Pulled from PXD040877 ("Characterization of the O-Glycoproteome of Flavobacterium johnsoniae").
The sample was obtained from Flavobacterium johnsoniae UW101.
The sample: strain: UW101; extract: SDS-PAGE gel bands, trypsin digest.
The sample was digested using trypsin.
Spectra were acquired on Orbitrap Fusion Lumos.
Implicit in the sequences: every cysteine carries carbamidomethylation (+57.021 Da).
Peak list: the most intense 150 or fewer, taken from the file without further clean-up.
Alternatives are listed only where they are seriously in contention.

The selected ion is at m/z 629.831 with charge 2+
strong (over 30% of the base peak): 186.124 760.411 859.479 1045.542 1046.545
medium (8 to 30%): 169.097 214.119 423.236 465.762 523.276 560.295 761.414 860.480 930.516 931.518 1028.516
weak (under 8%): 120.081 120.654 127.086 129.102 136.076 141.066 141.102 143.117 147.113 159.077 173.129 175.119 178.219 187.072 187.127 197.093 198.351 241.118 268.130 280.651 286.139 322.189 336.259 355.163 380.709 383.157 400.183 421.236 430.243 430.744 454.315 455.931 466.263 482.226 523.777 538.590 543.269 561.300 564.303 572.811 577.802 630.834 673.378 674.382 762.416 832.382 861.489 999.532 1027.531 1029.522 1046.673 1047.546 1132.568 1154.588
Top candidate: NVN(+0.98)AVSLHTFR (almost certain, 99%)
Calculated mass: 1257.6466 Da
Matched intensity: 87%
Bond coverage: 10 of 10
Ions assigned: 175.119 = y1; 322.189 = y2; 423.236 = y3; 560.295 = y4; 673.378 = y5; 760.411 = y6; 380.709 = y6^2+; 859.479 = y7; 430.243 = y7^2+; 930.516 = y8; 465.762 = y8^2+; 1045.542 = y9; 523.276 = y9^2+; 572.811 = y10^2+; 214.119 = b2; 400.183 = b4; 543.269 = y4-NH3; 421.236 = y7-H2O^2+; 1027.531 = y9-H2O; 1028.516 = y9-NH3; 197.093 = b2-NH3; 383.157 = b4-NH3; 482.226 = b5-NH3; 186.124 = a2; 159.077 = internal N(+0.98)A-CO; 187.072 = internal N(+0.98)A; 286.139 = internal VN(+0.98)A; 120.081 = immonium F; 187.127 = a2 isotope; 430.744 = y7^2+ isotope; 466.263 = y8^2+ isotope; 523.777 = y9^2+ isotope; 561.300 = y4 isotope; 674.382 = y5 isotope; 761.414 = y6 isotope; 762.416 = y6 2nd isotope; 860.480 = y7 isotope; 861.489 = y7 2nd isotope; 931.518 = y8 isotope; 1029.522 = y9-NH3 isotope; 1046.545 = y9 isotope; 1047.546 = y9 2nd isotope